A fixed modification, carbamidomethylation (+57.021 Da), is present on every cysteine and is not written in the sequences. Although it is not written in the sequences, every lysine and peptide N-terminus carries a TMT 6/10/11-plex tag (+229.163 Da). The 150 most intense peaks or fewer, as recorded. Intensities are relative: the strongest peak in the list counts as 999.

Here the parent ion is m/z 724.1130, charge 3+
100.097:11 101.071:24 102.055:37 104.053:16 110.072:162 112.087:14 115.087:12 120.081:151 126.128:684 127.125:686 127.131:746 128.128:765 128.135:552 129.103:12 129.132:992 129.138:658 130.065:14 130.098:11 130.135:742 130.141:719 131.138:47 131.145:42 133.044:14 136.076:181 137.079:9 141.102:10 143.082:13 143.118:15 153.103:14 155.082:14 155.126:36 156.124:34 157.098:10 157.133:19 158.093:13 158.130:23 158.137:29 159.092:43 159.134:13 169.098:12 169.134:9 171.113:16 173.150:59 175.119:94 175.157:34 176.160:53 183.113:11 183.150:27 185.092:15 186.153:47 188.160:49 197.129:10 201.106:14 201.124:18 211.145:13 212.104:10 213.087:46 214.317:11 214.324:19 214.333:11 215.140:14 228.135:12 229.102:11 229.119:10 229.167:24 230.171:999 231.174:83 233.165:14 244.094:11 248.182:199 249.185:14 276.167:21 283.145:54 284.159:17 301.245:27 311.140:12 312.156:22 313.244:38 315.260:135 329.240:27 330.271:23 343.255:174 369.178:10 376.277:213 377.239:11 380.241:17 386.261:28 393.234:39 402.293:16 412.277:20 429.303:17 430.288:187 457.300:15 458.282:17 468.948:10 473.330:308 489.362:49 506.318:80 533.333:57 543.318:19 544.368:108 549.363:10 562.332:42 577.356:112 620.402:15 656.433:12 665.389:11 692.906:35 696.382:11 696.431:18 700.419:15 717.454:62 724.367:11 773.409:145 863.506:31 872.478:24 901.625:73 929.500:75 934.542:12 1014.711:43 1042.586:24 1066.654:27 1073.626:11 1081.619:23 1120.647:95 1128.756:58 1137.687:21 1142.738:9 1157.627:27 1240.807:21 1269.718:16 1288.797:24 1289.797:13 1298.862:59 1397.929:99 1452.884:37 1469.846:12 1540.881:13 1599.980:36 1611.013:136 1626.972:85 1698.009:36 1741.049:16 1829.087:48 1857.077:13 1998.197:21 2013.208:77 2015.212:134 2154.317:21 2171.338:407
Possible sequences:
#1 ISMPDVGLNLKAPK [almost certain]
Mods: only the fixed ones
Elemental formula: C90[13C]12H175N20[15N]3O25S
Theoretical neutral mass: 2169.3164 Da
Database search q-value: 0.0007
Source protein: Neuroblast differentiation-associated protein AHNAK (AHNAK, Q09666)
Location: 1579-1592
Protein's organism: Homo sapiens
Measured neutral mass: 2169.317 Da
Residues whose order the peaks leave open: M3-D5
Peak identities: 230.17 whole tag, 129.13 reporter ion, 128.13 reporter ion, 127.13 reporter ion, 130.14 reporter ion, 130.14 reporter ion, 127.13 reporter ion, 126.13 reporter ion, 129.14 reporter ion, 128.14 reporter ion, 473.33 y2, 376.28 y1, 430.29 b2, 343.26 b1, 773.41 b5, 315.26 a1, 544.37 y3, 1397.93 y9, 1626.97 b11, 231.17 whole tag iso1, 929.50 b7, 901.63 y4, 1298.86 y8, 1128.76 y6, 533.33 a3, 131.14 reporter ion, 1014.71 y5, 131.15 reporter ion, 1698.01 b12, 1042.59 b8, 872.48 b6, 312.16 int PDV, 412.28 b2-H2O, 543.32 b3-H2O, 1269.72 b10, 1741.05 y12, 104.05 M immonium, 402.29 a2, 656.43 int NLKA, 369.18 int PDVG

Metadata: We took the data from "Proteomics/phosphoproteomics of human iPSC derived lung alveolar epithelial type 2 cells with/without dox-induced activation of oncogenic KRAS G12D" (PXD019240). Taxonomy: Homo sapiens. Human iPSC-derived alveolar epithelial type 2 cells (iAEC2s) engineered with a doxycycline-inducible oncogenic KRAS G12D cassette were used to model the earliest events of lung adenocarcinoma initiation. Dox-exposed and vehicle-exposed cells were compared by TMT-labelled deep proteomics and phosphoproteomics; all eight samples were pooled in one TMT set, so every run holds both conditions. Sample details: strain: iPSC line with NKX2-1 GFP and SFTPC tdTomato reporters; material: iPSC-derived alveolar epithelial type 2 cells; genotype: doxycycline-inducible KRAS G12D in AAVS1; extract: whole proteome; tmt mix: doxycycline vs vehicle. Digest: trypsin. Spectrometer: Q Exactive HF-X. Peaks come from MaxQuant's processed lists, in which most multiply charged fragments are given as 1+.